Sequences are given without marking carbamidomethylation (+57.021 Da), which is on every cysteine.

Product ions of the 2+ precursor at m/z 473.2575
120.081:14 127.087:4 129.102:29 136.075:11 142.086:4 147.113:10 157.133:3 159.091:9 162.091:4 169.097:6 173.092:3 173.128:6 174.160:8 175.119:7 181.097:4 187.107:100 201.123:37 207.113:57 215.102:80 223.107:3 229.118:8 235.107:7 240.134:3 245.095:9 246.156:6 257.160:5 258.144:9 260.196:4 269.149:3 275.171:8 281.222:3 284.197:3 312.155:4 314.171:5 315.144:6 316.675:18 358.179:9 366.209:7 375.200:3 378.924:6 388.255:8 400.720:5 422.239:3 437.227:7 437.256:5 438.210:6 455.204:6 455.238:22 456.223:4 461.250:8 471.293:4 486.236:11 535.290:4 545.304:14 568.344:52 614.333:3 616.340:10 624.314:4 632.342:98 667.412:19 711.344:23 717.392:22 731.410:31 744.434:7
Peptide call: DVVPM(+15.99)LQK
Confidence in the match: 99%
Modified residues: oxidation on M5
Elemental formula: C41H72N10O13S
Monoisotopic mass: 944.5001 Da
Precursor error: +0.4 ppm
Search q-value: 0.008
Taxon: Candida albicans
Order not shown by the fragments: D1-V2
Marked peaks:
120.081 14 ?
127.087 4 ?
129.102 29 y1-H2O
136.075 11 ?
142.086 4 ?
147.113 10 y1
157.133 3 ?
159.091 9 ?
162.091 4 ?
169.097 6 ?
173.092 3 ?
173.128 6 ?
174.160 8 ?
175.119 7 ?
181.097 4 ?
187.107 100 a2
201.123 37 ?
207.113 57 ?
215.102 80 b2
223.107 3 ?
229.118 8 ?
235.107 7 ?
240.134 3 ?
245.095 9 internal PM(+15.99)
246.156 6 ?
257.160 5 y2-H2O
258.144 9 y2-NH3
260.196 4 ?
269.149 3 ?
275.171 8 y2
281.222 3 ?
284.197 3 ?
312.155 4 ?
314.171 5 b3
315.144 6 ?
316.675 18 y5^2+
358.179 9 internal PM(+15.99)L
366.209 7 y6^2+
375.200 3 ?
378.924 6 ?
388.255 8 y3
400.720 5 ?
422.239 3 ?
437.227 7 ?
437.256 5 ?
438.210 6 ?
455.204 6 ?
455.238 22 ?
456.223 4 ?
461.250 8 ?
471.293 4 y4-CH4SO
486.236 11 internal PM(+15.99)LQ
535.290 4 y4
545.304 14 ?
568.344 52 y5-CH4SO
614.333 3 ?
616.340 10 ?
624.314 4 ?
632.342 98 y5
667.412 19 y6-CH4SO
711.344 23 ?
717.392 22 ?
731.410 31 y6
744.434 7 ?

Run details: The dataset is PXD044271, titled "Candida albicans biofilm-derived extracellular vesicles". Biological source: Candida albicans. Conditions of this sample: strain: SC5314; material: biofilm-derived extracellular vesicles; medium: RPMI 1640 with HEPES; time: 48 h biofilm growth. Digestion of the proteins employed trypsin. Instrument of acquisition: Q Exactive HF.